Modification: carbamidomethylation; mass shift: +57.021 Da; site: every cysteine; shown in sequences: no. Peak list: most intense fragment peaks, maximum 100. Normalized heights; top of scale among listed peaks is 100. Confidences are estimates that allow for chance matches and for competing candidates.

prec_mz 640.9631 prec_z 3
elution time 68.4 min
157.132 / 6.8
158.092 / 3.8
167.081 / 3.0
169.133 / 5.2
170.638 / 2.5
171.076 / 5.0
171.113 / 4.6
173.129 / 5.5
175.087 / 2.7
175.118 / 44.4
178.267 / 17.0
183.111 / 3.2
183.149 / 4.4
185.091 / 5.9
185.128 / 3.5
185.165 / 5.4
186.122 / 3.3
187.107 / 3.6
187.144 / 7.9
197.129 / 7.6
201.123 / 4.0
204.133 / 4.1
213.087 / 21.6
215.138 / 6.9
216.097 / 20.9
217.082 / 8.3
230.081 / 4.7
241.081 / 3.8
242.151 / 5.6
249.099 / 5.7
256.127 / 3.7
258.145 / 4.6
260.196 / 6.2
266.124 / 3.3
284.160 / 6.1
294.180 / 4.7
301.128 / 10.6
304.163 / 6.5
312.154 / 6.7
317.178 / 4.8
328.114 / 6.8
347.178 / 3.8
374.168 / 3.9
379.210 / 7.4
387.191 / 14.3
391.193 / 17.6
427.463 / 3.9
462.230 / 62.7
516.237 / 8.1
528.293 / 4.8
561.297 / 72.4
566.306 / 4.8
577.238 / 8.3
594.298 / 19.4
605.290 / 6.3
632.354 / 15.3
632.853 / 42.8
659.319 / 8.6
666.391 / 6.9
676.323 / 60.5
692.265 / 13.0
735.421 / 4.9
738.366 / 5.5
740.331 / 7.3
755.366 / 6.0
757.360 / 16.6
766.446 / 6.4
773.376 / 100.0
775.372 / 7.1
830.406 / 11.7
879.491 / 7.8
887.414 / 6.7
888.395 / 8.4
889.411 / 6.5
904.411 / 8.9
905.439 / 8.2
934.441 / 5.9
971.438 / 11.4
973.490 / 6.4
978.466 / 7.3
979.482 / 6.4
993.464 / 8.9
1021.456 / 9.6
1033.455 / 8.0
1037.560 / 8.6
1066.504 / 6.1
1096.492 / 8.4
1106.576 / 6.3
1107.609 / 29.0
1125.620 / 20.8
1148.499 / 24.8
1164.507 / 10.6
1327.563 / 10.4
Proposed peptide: TNIQHYFEDPDVASER
Match probability: 0.99
Mods: none
Formula: C83H121N23O30
Calculated monoisotopic mass: 1919.8650 Da
Share of listed intensity explained: 57%
Bond coverage: 11 of 15
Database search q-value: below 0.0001
Measured neutral mass: 1919.867 Da
Residues whose order the peaks leave open: T1-N2, I3-H5, F7-E8
Fragment annotation:
mz,ion
175.118,y1
304.163,y2
391.193,y3
462.230,y4
561.297,y5
676.323,y6
773.376,y7
387.191,y7^2
888.395,y8
1164.507,y10
1327.563,y11
216.097,b2
594.298,b5
757.360,b6
1148.499,b9
158.092,y1-NH3
374.168,y3-NH3
755.366,y7-H2O
312.154,b3-NH3
740.331,b6-NH3
887.414,b7-NH3
566.306,a5
171.113,VA internal
185.091,DP-CO internal
213.087,DP internal
217.082,SE internal
242.151,IQ internal
258.145,VAS internal
266.124,QH internal
301.128,HY internal
328.114,DPD internal
379.210,IQH internal
577.238,HYFE internal

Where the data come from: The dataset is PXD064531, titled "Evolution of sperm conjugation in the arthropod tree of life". Recorded for this sample: organism: Cuerna striata; material: spermatostyles (pooled from several males); extract: SDS-PAGE gel slice, in-gel tryptic digest; fraction: gel slice 2. Digested with trypsin. Instrument = Orbitrap Fusion Lumos.